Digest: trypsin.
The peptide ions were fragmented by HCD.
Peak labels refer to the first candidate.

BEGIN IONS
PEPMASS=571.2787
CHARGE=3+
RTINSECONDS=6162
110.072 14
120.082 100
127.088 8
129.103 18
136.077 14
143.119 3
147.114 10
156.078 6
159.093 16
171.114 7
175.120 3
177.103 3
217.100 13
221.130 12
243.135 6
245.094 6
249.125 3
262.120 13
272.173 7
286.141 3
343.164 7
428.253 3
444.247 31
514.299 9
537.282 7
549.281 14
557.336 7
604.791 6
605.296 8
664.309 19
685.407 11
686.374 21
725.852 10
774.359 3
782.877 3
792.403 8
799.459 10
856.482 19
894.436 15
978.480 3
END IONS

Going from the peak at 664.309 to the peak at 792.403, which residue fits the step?
A gap of 128.094 fits lysine (K), residue mass 128.095.

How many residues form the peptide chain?
Number of residues: 13.

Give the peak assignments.
175.120 y1 +R, 272.173 y2 +P, 549.281 y4 +NY, 664.309 y5 +N[Deamidated], 792.403 y6 +K, 978.480 y7 +W, 604.791 y9 2+ +TE, 725.852 y11 2+ +LE, 782.877 y12 2+ +N, 262.120 b2 +FN, 605.296 b5 +LET, 774.359 y12-NH3 2+, 245.094 b2-NH3, 243.135 int. LE, 120.082 Imm-F, 136.077 Imm-Y, 159.093 Imm-W

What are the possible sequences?
FNLETEWKN[Deamidated]NYPR 0.95

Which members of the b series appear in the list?
b2 and b5.

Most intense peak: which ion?
m/z 120.082 is Imm-F: the immonium ion of phenylalanine.

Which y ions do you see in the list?
y1, y2, y4, y5, y6, y7, y9, y11 and y12.

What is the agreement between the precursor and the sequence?
Referenced to the computed m/z of 571.2740, the error is +8.2 ppm.